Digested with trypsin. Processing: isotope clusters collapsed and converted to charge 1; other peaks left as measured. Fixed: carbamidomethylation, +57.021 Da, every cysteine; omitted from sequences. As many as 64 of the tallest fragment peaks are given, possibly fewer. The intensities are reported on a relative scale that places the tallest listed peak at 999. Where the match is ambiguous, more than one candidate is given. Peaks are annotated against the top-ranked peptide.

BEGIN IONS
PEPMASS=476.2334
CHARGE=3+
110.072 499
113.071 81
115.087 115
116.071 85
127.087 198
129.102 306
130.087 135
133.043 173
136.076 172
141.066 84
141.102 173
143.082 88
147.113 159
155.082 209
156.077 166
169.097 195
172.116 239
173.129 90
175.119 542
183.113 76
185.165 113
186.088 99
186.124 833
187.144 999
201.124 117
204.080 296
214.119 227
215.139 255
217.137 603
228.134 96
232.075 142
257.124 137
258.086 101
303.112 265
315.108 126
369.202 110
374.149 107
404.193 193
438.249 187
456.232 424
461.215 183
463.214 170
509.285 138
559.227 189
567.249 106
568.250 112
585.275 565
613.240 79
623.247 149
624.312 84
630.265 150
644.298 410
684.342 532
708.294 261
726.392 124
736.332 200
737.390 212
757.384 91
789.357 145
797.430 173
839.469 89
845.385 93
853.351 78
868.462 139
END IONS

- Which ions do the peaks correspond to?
  y1 +R 175.119
y3 +GH 369.202
y4 +S 456.232
y5 +E 585.275
y6 +V 684.342
y7 +L 797.430
y8 +A 868.462
b2 +CA 232.075
b3 +A 303.112
b4 +A 374.149
b6 +GQ 559.227
b7 +A 630.265
y5-17 568.250
b7-17 613.240
a1 133.043
a2 204.080
int. AAA 214.119
int. AGQ 257.124
immonium H 110.072

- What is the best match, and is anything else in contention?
  1. CAAAGQALVESGHR, probability 99%

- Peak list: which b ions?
  b2, b3, b4, b6 and b7.

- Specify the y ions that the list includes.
  y1, y3, y4, y5, y6, y7 and y8.